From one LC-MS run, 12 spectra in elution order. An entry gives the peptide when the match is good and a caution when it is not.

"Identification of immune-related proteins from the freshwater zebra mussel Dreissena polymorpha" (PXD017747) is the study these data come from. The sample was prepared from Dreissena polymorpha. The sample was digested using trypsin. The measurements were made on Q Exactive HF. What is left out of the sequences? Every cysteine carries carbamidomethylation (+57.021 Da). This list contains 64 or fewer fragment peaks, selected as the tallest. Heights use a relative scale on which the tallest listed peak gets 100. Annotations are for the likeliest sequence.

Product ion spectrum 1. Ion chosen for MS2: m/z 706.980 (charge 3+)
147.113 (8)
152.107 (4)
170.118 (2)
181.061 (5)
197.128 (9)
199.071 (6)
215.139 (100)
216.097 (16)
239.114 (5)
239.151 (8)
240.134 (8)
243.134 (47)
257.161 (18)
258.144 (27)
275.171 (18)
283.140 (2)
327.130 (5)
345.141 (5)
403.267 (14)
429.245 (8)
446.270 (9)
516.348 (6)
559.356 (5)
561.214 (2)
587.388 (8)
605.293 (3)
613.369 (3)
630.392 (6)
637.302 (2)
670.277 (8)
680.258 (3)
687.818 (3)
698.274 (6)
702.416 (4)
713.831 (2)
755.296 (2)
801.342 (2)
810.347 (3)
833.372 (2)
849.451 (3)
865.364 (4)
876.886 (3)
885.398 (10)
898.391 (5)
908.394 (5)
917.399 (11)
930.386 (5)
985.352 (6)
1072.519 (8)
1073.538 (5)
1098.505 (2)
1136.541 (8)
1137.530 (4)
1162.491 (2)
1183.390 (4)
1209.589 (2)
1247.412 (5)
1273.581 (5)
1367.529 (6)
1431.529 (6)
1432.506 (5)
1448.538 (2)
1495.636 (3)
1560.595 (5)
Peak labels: no assignments
Matches: unknown

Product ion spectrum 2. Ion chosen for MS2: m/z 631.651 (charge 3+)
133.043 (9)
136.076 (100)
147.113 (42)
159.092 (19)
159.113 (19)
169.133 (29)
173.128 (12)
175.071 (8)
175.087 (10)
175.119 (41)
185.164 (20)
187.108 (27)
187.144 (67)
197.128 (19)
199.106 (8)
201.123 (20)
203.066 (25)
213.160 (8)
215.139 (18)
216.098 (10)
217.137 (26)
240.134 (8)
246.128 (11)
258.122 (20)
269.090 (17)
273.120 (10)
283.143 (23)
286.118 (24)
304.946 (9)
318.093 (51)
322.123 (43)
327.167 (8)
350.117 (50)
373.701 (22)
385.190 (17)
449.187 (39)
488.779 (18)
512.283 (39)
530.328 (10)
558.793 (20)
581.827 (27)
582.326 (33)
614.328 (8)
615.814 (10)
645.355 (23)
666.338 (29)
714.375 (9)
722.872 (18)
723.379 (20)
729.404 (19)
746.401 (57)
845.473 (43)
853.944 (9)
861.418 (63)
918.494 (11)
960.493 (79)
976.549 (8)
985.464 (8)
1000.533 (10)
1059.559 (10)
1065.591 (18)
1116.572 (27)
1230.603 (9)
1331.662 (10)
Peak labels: 147.113 (y1 +K) | 746.401 (y6) | 373.701 (y6^2) | 861.418 (y7 +D) | 960.493 (y8 +V) | 1059.559 (y9 +V) | 1116.572 (y10 +G) | 558.793 (y10^2) | 1230.603 (y11 +N) | 615.814 (y11^2) | 1331.662 (y12 +T) | 666.338 (y12^2) | 722.872 (y13^2 +L) | 350.117 (b2 +M(+15.99)W(+15.99)) | 449.187 (b3 +V) | 714.375 (y13-NH3^2) | 286.118 (b2-CH4SO) | 322.123 (a2) | 273.120 (internal TNG) | 133.043 (imm(C(cam))) | 159.092 (imm(W)) | 723.379 (y13^2 M+1)
Matches:
1) M(+15.99)W(+15.99)VLTNGVVDSRPCVK | highly likely, 90%
Theoretical neutral mass: 1891.9284 Da | Order not fixed by the main ion series: M1-W2, S11-V15

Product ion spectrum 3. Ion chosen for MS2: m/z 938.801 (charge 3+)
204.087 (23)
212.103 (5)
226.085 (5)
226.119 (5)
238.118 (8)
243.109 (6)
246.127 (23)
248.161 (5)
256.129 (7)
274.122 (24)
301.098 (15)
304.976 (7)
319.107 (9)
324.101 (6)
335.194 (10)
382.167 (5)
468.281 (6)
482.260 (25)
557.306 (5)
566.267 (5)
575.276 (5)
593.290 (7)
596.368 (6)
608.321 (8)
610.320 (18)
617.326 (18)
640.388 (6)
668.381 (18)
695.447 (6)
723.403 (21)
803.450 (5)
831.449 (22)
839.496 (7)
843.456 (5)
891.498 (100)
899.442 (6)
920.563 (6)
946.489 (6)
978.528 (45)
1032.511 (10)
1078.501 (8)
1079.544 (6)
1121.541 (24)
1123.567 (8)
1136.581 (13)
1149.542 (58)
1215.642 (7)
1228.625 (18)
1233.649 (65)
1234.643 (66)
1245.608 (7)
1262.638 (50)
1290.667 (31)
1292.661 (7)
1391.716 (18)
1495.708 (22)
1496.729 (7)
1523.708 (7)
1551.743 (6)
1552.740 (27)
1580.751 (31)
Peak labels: 248.161 (y2 +TK) | 335.194 (y3 +S) | 482.260 (y4 +F) | 610.320 (y5 +Q) | 723.403 (y6 +L) | 891.498 (y8 +PA) | 978.528 (y9 +S) | 1136.581 (y11 +GT) | 1233.649 (y12 +P) | 617.326 (y12^2) | 1290.667 (y13 +G) | 1391.716 (y14 +T) | 1551.743 (y15 +C) | 1079.544 (b9) | 593.290 (y5-NH3) | 1215.642 (y12-H2O) | 608.321 (y12-H2O^2) | 212.103 (internal GPG) | 238.118 (internal TGP-H2O) | 256.129 (internal TGP) | 301.098 (internal CSA-H2O) | 319.107 (internal CSA) | 557.306 (internal PALQF) | 1234.643 (y12 M+1)
Matches:
1) GRLN(+0.98)KVYCSAICTGPGTSPALQFSTK | more likely than not, 75%
2) GRLNKVYCSAICTGPGTSPALQFSTK selected as M+1 | less likely, 15%

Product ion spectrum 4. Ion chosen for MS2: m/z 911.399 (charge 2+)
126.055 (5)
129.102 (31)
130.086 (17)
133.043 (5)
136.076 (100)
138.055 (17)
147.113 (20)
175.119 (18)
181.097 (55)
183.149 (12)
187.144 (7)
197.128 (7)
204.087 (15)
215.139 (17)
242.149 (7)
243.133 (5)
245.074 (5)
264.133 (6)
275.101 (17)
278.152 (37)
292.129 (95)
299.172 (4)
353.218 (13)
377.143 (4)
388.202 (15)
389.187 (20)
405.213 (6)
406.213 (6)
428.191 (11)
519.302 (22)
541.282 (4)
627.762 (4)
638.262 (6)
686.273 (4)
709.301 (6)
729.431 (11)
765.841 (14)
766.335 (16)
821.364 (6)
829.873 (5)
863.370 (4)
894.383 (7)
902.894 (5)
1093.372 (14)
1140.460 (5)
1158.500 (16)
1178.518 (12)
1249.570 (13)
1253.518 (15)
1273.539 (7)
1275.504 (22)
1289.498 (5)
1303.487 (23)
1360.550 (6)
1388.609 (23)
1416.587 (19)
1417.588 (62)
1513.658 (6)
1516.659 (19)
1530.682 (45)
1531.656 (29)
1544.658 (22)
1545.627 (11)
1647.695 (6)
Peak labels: 147.113 (y1 +K) | 278.152 (y2 +M) | 406.213 (y3 +Q) | 519.302 (y4 +L) | 729.431 (y6 +PI) | 1273.539 (y10) | 1360.550 (y11 +S) | 1417.588 (y12 +G) | 709.301 (y12^2) | 1530.682 (y13 +L) | 765.841 (y13^2) | 829.873 (y14^2 +Q) | 292.129 (b2 +YQ) | 405.213 (b3 +L) | 686.273 (b6 +GSD(+21.98)) | 1093.372 (b9 +CSC) | 1303.487 (b11 +PI) | 1416.587 (b12 +L) | 1544.658 (b13 +Q) | 129.102 (y1-H2O) | 130.086 (y1-NH3) | 388.202 (y3-H2O) | 389.187 (y3-NH3) | 1513.658 (y13-NH3) | 821.364 (y14-NH3^2) | 275.101 (b2-NH3) | 264.133 (a2) | 1275.504 (a11) | 1516.659 (a13) | 902.894 (precursor-NH3^2) | 242.149 (internal QL) | 299.172 (internal QLG) | 133.043 (imm(C(cam))) | 136.076 (imm(Y))
Matches:
1) YQLGSDCSCPILQMK with a sodium ion in place of a proton (+21.982 Da) (unlocalised) | highly likely, 90%

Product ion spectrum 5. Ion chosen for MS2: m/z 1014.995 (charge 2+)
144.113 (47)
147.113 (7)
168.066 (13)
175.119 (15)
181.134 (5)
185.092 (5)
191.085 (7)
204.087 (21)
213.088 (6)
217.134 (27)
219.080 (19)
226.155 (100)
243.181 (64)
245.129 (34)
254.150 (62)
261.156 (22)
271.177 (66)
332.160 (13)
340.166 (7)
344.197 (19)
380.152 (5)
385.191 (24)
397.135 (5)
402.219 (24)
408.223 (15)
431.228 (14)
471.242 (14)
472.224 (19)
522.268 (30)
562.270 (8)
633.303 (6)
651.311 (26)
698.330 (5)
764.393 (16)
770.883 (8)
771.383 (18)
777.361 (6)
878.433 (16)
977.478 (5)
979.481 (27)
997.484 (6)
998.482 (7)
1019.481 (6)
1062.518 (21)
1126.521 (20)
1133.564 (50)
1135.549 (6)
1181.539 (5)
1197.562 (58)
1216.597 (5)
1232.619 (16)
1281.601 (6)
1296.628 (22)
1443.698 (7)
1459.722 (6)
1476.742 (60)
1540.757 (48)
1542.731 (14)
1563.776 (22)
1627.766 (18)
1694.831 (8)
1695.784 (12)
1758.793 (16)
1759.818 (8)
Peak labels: 147.113 (y1 +K) | 261.156 (y2 +N) | 408.223 (y3 +F) | 522.268 (y4 +N) | 651.311 (y5 +E) | 764.393 (y6 +I) | 878.433 (y7 +N) | 979.481 (y8 +T) | 1126.521 (y9 +M(+15.99)) | 1197.562 (y10 +A) | 1296.628 (y11 +V) | 1443.698 (y12 +F) | 1540.757 (y13 +P) | 770.883 (y13^2) | 1627.766 (y14 +S) | 1758.793 (y15 +M) | 271.177 (b2 +K(+43.01)V) | 402.219 (b3 +M) | 633.303 (b11^2) | 1062.518 (y9-CH4SO) | 1476.742 (y13-CH4SO) | 1563.776 (y14-CH4SO) | 1694.831 (y15-CH4SO) | 254.150 (b2-NH3) | 385.191 (b3-NH3) | 471.242 (b4-H2O) | 472.224 (b4-NH3) | 1133.564 (b10-H2O) | 144.113 (a1) | 243.181 (a2) | 185.092 (internal SP) | 191.085 (internal MS-CO) | 217.134 (internal PF-CO) | 219.080 (internal MS) | 245.129 (internal PF) | 332.160 (internal SPF) | 344.197 (internal PFV) | 431.228 (internal SPFV) | 562.270 (internal PFVAM(+15.99))
Matches:
1) K(+43.01)VMSPFVAM(+15.99)TNIENFNK | highly likely, 85%
Theoretical neutral mass: 2027.9809 Da | Order not fixed by the main ion series: K1-V2

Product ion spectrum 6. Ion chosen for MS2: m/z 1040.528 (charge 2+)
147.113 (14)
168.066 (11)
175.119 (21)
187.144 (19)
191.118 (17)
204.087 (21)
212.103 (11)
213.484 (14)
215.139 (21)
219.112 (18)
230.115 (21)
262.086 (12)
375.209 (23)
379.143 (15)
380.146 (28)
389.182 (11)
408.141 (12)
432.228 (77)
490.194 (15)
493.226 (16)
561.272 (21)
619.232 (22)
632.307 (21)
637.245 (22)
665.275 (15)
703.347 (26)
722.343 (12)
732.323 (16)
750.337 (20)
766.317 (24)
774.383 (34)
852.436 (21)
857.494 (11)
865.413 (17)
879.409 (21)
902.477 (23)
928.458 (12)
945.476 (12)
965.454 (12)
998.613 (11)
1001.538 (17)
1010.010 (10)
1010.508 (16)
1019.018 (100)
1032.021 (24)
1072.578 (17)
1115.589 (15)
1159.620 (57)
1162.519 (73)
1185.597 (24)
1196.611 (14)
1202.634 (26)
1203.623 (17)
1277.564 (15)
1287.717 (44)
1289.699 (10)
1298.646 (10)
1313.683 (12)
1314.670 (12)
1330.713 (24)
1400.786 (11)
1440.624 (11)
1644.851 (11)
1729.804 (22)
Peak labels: 147.113 (y1 +K) | 375.209 (y3 +PM) | 432.228 (y4 +G) | 561.272 (y5 +E) | 632.307 (y6 +A) | 703.347 (y7 +A) | 774.383 (y8 +A) | 902.477 (y9 +K) | 1001.538 (y10 +V) | 1072.578 (y11 +A) | 1159.620 (y12 +S) | 1330.713 (y13 +K(+43.01)) | 230.115 (b3 +GAT) | 637.245 (b6 +YDE) | 750.337 (b7 +I) | 1313.683 (y13-NH3) | 212.103 (b3-H2O) | 490.194 (b5-H2O) | 619.232 (b6-H2O) | 732.323 (b7-H2O) | 1032.021 (precursor-NH3^2) | 380.146 (internal TYD) | 408.141 (internal YDE)
Matches:
1) GATYDEIK(+43.01)SAVKAAAEGPMK | more likely than not, 80%
2) GATYDEIKSAVK(+43.01)AAAEGPMK | less likely, 5%

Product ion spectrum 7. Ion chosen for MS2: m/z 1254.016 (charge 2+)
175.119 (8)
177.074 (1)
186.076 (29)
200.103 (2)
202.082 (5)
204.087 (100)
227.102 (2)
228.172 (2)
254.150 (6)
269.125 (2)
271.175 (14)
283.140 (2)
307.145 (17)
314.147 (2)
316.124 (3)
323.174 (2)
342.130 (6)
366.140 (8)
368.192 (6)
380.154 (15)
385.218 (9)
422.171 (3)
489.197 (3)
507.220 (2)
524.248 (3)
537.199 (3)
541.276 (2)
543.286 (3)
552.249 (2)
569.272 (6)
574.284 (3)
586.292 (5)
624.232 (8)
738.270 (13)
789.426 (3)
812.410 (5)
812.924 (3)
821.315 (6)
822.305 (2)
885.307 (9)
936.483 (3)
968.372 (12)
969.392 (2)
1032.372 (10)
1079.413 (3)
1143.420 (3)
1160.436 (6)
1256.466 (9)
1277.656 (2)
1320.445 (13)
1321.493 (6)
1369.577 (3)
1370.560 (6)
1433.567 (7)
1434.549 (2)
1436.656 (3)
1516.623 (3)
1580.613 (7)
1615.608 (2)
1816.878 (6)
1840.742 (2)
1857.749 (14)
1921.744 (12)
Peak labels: 307.145 (y2 +CK) | 422.171 (y3 +D) | 537.199 (y4 +D) | 624.232 (y5 +S) | 738.270 (y6 +N) | 885.307 (y7 +M(+15.99)) | 1032.372 (y8 +F) | 1160.436 (y9 +Q) | 1320.445 (y10 +C) | 1433.567 (y11 +L) | 1580.613 (y12 +F) | 1921.744 (y15 +PED) | 271.175 (b2 +VK(+43.01)) | 385.218 (b3 +N) | 586.292 (b5 +SN) | 968.372 (y8-CH4SO) | 1143.420 (y9-NH3) | 1256.466 (y10-CH4SO) | 1516.623 (y12-CH4SO) | 1857.749 (y15-CH4SO) | 254.150 (b2-NH3) | 368.192 (b3-NH3) | 569.272 (b5-NH3) | 316.124 (internal NSN) | 342.130 (internal PED) | 489.197 (internal PEDF)
Matches:
1) VK(+43.01)NSNPEDFLCQFM(+15.99)NSDDCK | highly likely, 90%
Theoretical neutral mass: 2506.0199 Da | Order not fixed by the main ion series: V1-K2, S4-N5, P6-D8, C19-K20

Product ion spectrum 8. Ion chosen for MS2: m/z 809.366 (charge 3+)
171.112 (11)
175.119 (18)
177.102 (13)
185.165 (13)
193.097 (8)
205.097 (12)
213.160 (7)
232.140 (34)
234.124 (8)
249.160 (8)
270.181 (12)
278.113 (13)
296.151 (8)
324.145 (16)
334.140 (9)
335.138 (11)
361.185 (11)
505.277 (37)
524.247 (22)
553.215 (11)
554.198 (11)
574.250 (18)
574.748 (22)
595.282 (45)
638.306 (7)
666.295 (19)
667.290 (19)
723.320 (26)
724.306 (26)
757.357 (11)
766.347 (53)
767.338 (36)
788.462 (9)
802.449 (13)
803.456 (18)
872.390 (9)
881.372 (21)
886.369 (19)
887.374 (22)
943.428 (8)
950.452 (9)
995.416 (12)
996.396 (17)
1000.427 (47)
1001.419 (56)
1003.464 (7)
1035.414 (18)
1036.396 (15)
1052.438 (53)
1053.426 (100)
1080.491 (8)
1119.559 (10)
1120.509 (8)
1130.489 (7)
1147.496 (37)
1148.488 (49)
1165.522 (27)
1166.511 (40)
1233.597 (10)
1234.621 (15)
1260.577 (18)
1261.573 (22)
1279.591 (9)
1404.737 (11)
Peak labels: 175.119 (y1 +R) | 232.140 (y2 +G) | 361.185 (y3 +E) | 524.247 (y4 +Y) | 595.282 (y5 +A) | 766.347 (y7 +GN) | 881.372 (y8 +D) | 996.396 (y9 +N(+0.98)) | 1053.426 (y10 +G) | 1166.511 (y11 +I) | 1279.591 (y12 +L) | 324.145 (b2 +HW) | 553.215 (b4 +ND) | 666.295 (b5 +I) | 723.320 (b6 +G) | 1000.427 (b8 +YN) | 1147.496 (b9 +F) | 574.250 (b9^2) | 1260.577 (b10 +L) | 1035.414 (y10-H2O) | 1036.396 (y10-NH3) | 1148.488 (y11-H2O) | 574.748 (y11-H2O^2) | 1261.573 (y12-H2O) | 872.390 (y16-NH3^2) | 296.151 (a2) | 638.306 (a5) | 171.112 (internal IG) | 278.113 (internal YN)
Matches:
1) HWNDIGYNFLIGN(+0.98)DGNAYEGR | highly likely, 90%
Theoretical neutral mass: 2425.0723 Da | Order not fixed by the main ion series: H1-W2, N3-D4, Y7-N8, G15-N16

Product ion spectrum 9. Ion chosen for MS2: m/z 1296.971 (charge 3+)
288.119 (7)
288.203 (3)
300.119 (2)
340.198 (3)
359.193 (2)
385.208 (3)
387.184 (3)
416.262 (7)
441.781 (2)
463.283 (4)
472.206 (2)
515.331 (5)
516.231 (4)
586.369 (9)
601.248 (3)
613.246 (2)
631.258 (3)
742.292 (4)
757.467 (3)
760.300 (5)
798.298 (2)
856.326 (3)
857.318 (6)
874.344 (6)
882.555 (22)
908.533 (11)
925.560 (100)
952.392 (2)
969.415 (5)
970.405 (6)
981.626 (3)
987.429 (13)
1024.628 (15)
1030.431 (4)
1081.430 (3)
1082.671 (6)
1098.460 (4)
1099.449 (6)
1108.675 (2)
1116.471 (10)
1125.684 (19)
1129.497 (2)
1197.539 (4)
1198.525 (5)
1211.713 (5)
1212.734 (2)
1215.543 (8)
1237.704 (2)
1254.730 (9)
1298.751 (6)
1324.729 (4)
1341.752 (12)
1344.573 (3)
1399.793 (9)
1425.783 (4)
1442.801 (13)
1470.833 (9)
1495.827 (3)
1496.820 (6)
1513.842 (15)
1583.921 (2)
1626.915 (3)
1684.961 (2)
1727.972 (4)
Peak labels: no assignments
Matches: none found

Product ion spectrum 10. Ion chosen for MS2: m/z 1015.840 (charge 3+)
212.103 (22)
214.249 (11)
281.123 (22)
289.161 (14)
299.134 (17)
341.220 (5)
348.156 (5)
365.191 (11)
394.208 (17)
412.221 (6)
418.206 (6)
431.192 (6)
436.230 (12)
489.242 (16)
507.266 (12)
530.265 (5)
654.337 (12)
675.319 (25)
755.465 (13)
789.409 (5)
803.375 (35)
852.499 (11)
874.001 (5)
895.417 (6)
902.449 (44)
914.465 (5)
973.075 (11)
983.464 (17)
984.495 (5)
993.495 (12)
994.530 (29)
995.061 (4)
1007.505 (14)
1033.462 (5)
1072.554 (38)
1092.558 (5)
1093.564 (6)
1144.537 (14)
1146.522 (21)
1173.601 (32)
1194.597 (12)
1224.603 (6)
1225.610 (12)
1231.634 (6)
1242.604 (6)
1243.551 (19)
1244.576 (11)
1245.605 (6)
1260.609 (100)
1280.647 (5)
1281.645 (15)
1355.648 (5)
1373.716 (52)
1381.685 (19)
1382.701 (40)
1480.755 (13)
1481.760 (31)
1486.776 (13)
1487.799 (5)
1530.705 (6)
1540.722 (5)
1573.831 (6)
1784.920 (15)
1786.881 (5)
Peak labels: 289.161 (y2 +NR) | 418.206 (y3 +E) | 489.242 (y4 +A) | 675.319 (y5 +W) | 803.375 (y6 +Q) | 902.449 (y7 +V) | 1072.554 (y9 +GI) | 1173.601 (y10 +T) | 1260.609 (y11 +S) | 1373.716 (y12 +L) | 1486.776 (y13 +I) | 1573.831 (y14 +S) | 1784.920 (y16 +PN) | 365.191 (b3 +NLH) | 436.230 (b4 +A) | 507.266 (b5 +A) | 654.337 (b6 +F) | 983.464 (b9 +TNN) | 1146.522 (b10 +Y) | 1242.604 (y11-H2O) | 1243.551 (b11-NH3) | 212.103 (internal NP) | 281.123 (internal PNS-H2O) | 299.134 (internal PNS) | 341.220 (internal IVQ) | 412.221 (internal PNSI)
Matches:
1) NLHAAFTNNYNPNSILSTGIVQWAENR selected as M+1 | almost certain, 98%
Theoretical neutral mass: 3043.4900 Da | Order not fixed by the main ion series: N1-H3, T7-N9, P12-N13, G19-I20, N26-R27

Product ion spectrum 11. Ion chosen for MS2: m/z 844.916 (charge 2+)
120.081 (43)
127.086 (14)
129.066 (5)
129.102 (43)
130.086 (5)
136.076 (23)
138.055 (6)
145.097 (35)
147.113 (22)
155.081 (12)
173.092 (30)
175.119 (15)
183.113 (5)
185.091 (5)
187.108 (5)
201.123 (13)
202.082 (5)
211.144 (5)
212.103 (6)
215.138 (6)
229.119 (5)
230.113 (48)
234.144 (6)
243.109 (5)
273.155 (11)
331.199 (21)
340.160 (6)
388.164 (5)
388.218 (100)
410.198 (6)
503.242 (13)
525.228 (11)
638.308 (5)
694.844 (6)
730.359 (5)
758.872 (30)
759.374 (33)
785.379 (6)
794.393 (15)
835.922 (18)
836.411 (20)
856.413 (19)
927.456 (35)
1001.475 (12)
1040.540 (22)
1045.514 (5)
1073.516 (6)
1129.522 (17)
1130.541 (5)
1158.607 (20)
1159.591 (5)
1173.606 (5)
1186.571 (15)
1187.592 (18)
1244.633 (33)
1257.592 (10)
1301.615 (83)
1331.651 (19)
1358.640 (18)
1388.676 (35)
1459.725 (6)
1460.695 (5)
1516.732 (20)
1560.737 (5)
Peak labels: 147.113 (y1 +K) | 234.144 (y2 +S) | 331.199 (y3 +P) | 388.218 (y4 +G) | 525.228 (y5 +D(+21.98)) | 638.308 (y6 +I) | 785.379 (y7 +F) | 856.413 (y8 +A) | 927.456 (y9 +A) | 1040.540 (y10 +L) | 1187.592 (y11 +F) | 1244.633 (y12 +G) | 1331.651 (y13 +S) | 1388.676 (y14 +G) | 694.844 (y14^2) | 1459.725 (y15 +A) | 730.359 (y15^2) | 1516.732 (y16 +G) | 758.872 (y16^2) | 794.393 (y17^2 +A) | 173.092 (b2 +TA) | 230.113 (b3 +G) | 1301.615 (b14) | 1358.640 (b15 +G) | 129.102 (y1-H2O) | 130.086 (y1-NH3) | 155.081 (b2-H2O) | 212.103 (b3-H2O) | 340.160 (b5-H2O) | 145.097 (a2) | 835.922 (precursor-H2O^2) | 836.411 (precursor-NH3^2) | 129.066 (internal AG) | 185.091 (internal PS) | 202.082 (internal GSG) | 120.081 (imm(F)) | 759.374 (y16^2 M+1)
Matches:
1) TAGAGSGFLAAFIDGPSK + a sodium ion in place of a proton (+21.982 Da) (site open) | highly likely, 90%

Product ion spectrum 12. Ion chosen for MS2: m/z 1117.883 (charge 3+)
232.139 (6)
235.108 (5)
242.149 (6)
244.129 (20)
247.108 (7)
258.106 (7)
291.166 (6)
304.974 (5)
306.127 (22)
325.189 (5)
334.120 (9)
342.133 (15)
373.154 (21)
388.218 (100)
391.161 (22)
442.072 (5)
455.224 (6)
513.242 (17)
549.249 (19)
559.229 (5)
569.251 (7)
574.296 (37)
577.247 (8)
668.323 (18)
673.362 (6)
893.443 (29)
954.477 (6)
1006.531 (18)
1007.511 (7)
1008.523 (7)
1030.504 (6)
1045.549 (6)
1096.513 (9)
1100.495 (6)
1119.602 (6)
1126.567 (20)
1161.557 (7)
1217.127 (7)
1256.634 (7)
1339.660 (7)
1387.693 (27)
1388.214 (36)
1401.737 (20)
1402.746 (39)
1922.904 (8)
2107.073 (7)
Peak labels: 291.166 (y3 +SGK) | 388.218 (y4 +P) | 574.296 (y5 +W) | 673.362 (y6 +V) | 893.443 (y8 +GY) | 1006.531 (y9 +L) | 1119.602 (y10 +L) | 2107.073 (y20) | 1217.127 (y23^2 +LNV) | 1387.693 (y26^2 +PED) | 244.129 (b3 +GSV) | 391.161 (b4 +M(+15.99)) | 577.247 (b5 +W) | 1339.660 (b25^2) | 373.154 (b4-H2O) | 513.242 (b5-CH4SO) | 559.229 (b5-H2O) | 549.249 (a5) | 242.149 (internal GAL) | 247.108 (internal VM(+15.99)) | 306.127 (internal M(+15.99)W-CO) | 334.120 (internal M(+15.99)W) | 569.251 (internal PEDLN) | 668.323 (internal PEDLNV)
Matches:
1) GSVM(+15.99)WPEDLNVAIEDKDSTGALLGYVWPSGK selected as M+1 | highly likely, 90%
Theoretical neutral mass: 3349.6177 Da | Order not fixed by the main ion series: G1-V3, P6-D8, L9-V11, A12-A21, G24-Y25, S29-K31